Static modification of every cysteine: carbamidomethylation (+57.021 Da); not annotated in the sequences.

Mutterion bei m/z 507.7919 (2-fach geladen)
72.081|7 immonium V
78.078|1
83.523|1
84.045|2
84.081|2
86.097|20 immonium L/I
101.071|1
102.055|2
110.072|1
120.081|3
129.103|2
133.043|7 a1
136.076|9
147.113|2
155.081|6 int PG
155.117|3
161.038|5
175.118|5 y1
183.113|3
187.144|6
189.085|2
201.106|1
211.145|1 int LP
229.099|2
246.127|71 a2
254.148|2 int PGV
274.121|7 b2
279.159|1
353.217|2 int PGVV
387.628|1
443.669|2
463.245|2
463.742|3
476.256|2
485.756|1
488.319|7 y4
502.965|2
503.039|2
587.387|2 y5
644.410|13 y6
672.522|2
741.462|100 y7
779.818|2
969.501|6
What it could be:
#1 CLPGVVITR (confident, 99%)
Modified residues: only the fixed ones | Molecular formula: C44H79N13O12S | Theoretical neutral mass: 1013.5692 Da | Share of listed intensity explained: 77% | Bond coverage: 5 of 8 | From protein: Large ribosomal subunit protein uL6 alpha-beta domain-containing protein (GSPATT00027631001, A0BDI5) | Location: 125-133 | Taxon: Paramecium tetraurelia | Measured neutral mass: 1013.569 Da | Residues the ladder does not order: C1-L2, V6-T8

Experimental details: Source organism: Paramecium tetraurelia. Protease for the digest: trypsin. Acquisition was done on timsTOF Pro 2.